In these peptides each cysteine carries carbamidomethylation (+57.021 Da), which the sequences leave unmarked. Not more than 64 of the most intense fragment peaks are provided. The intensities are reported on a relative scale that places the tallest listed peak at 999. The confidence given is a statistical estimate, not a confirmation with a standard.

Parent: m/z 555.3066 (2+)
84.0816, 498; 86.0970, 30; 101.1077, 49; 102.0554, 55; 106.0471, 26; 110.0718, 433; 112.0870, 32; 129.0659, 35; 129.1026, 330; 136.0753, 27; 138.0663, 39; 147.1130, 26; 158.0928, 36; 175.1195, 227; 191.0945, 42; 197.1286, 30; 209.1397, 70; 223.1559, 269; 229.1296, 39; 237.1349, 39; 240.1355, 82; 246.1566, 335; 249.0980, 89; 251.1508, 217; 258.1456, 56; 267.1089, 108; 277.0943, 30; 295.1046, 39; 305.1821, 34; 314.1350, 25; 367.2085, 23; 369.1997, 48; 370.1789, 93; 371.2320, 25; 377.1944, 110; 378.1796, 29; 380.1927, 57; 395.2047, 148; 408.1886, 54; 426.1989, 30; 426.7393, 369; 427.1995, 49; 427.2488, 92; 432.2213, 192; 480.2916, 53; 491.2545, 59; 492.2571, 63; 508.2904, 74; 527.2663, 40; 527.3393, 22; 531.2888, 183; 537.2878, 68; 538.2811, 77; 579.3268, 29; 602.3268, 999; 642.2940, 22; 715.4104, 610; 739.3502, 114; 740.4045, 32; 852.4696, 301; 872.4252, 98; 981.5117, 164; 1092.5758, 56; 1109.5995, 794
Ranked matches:
1) KEHIAVGEAR [almost certain, 99%]
Chemical formula: C47H80N16O15 | Precursor error: -0.2 ppm | Bond coverage: 8 of 9 | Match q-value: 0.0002 | Source protein: Small ribosomal subunit protein uS2 (rpsB, A0ABY3Z2H7) | Location: 169-178 | Protein's organism: Streptomyces rimosus | Measured neutral mass: 1108.599 Da | Order not shown by the fragments: G7-E8
Peaks accounted for:
175.1195  y1
246.1566  y2
432.2213  y4
531.2888  y5
602.3268  y6
715.4104  y7
852.4696  y8
426.7393  y8++
981.5117  y9
258.1456  b2
395.2047  b3
508.2904  b4
579.3268  b5
158.0928  y1-NH3
229.1296  y2-NH3
240.1355  b2-H2O
377.1944  b3-H2O
378.1796  b3-NH3
101.1077  a1
367.2085  a3
480.2916  a4
223.1559  int(HI-CO)
249.0980  int(EH-H2O)
251.1508  int(HI)
267.1089  int(EH)
380.1927  int(EHI)
84.0816  K-NH3 immonium
86.0970  L/I immonium
102.0554  E immonium
110.0718  H immonium
112.0870  R-NH3 immonium

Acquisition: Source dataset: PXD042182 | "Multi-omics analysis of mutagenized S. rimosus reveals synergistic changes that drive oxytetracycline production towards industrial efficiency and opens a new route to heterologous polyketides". Origin (species): Streptomyces rimosus subsp. rimosus. Experimental condition: material: cells. Cleavage enzyme: trypsin. Instrument = Q Exactive HF. Charge deconvolution was applied to those fragments whose charge was readable.